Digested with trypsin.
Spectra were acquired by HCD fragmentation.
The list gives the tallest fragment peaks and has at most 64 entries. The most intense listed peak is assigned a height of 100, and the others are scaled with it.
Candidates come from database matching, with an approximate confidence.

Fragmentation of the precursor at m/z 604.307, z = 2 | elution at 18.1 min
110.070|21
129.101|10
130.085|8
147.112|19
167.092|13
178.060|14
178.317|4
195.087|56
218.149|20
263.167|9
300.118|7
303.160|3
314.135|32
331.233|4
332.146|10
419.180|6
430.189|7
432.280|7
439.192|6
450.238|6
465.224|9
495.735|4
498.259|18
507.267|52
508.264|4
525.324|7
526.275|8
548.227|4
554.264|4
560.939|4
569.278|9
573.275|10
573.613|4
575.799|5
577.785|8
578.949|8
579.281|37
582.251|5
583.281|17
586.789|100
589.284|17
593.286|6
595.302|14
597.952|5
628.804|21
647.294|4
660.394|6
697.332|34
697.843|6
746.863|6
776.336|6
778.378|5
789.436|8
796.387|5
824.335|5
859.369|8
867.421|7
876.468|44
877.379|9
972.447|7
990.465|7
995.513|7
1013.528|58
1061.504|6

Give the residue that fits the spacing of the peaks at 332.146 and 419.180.
Spacing 87.034 -> serine (S), residue mass 87.032.

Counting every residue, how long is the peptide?
Its length is 11 residues.

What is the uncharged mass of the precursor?
From (m/z − 1.00728) × 2 we get 1206.599 Da.

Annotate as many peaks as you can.
147.112: y1 +K
218.149: y2 +A
331.233: y3 +L
432.280: y4 +T
660.394: y6 +VE
789.436: y7 +E
876.468: y8 +S
1013.528: y9 +H
507.267: y9²⁺
575.799: y10²⁺ +H
195.087: b2 +GH
332.146: b3 +H
419.180: b4 +S
548.227: b5 +E
647.294: b6 +V
776.336: b7 +E
877.379: b8 +T
439.192: b8²⁺
990.465: b9 +L
495.735: b9²⁺
1061.504: b10 +A
129.101: y1-H2O
130.085: y1-NH3
995.513: y9-H2O
498.259: y9-H2O²⁺
314.135: b3-H2O
859.369: b8-H2O
430.189: b8-H2O²⁺
972.447: b9-H2O
167.092: a2
595.302: prec-H2O²⁺
110.070: immonium H

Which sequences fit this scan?
* GHHSEVETLAK (0.99)

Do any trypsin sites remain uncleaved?
Missed sites: 0.